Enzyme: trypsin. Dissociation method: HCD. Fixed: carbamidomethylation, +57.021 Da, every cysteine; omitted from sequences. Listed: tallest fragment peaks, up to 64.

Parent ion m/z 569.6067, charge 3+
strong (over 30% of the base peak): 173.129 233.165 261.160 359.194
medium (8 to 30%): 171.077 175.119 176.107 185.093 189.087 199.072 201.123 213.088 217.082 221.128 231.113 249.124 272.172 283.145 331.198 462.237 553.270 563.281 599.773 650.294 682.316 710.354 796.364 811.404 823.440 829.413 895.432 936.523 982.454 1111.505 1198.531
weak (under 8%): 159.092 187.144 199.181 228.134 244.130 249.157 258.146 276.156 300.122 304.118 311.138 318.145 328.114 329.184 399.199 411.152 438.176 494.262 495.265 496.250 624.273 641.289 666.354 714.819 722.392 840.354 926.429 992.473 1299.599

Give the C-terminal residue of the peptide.
It is lysine (K).

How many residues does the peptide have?
It contains 15 residues.

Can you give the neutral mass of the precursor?
1705.798 Da, from (m/z − 1.00728) × 3.

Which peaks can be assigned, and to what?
[(359.194, "y3"), (496.250, "y4"), (553.270, "y5"), (682.316, "y6"), (796.364, "y7"), (895.432, "y8"), (982.454, "y9"), (1111.505, "y10"), (1198.531, "y11"), (599.773, "y11(2+)"), (1299.599, "y12"), (650.294, "y12(2+)"), (261.160, "b2"), (244.130, "y2-H2O"), (641.289, "y12-H2O(2+)"), (714.819, "b13-NH3(2+)"), (233.165, "a2"), (171.077, "internal-TS-H2O"), (185.093, "internal-PD-CO"), (189.087, "internal-TS"), (199.072, "internal-SE-H2O"), (213.088, "internal-PD"), (217.082, "internal-SE"), (221.128, "internal-FT-CO"), (231.113, "internal-FT-H2O"), (249.124, "internal-FT"), (438.176, "internal-NEGH")]

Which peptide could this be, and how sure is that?
FLFTSESVNEGHPDK
Reliability: firm
Other contenders: none found

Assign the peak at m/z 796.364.
m/z 796.364 is y7: the last 7 residues (NEGHPDK), charge 1+.

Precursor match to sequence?
theoretical_mz=569.6055; error=+2.1 ppm.

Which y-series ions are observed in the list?
y3, y4, y5, y6, y7, y8, y9, y10, y11 and y12.

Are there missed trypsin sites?
Zero missed sites.